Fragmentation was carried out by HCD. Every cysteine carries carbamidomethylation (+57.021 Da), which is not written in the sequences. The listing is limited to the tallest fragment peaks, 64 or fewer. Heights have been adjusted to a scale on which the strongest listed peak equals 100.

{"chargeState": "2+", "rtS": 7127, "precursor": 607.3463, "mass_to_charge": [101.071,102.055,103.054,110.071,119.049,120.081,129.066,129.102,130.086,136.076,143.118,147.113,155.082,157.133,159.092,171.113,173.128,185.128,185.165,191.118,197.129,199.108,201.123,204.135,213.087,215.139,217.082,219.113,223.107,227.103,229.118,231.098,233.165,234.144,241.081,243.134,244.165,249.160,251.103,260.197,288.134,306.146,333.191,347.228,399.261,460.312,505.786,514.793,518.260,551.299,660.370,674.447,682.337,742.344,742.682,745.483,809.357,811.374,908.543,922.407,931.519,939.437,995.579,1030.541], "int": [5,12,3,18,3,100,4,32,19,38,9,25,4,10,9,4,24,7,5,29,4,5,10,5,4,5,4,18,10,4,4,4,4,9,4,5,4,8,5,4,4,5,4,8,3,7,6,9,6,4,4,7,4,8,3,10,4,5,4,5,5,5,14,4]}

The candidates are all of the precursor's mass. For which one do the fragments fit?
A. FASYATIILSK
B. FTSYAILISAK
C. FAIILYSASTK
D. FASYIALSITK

(A)

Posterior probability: 99%
Fragment ions:
mz,ion
120.081,F immonium
136.076,Y immonium
129.102,y1-H2O
191.118,a2
147.113,y1
173.128,LS-CO internal
130.086,y1-NH3
219.113,b2
995.579,y9
223.107,SY-CO internal
745.483,y7
201.123,LS internal
234.144,y2
347.228,y3
460.312,y4
674.447,y6
215.139,TI internal
251.103,SY internal
306.146,b3
288.134,b3-H2O
197.129,TI-H2O internal
908.543,y8
399.261,ATII internal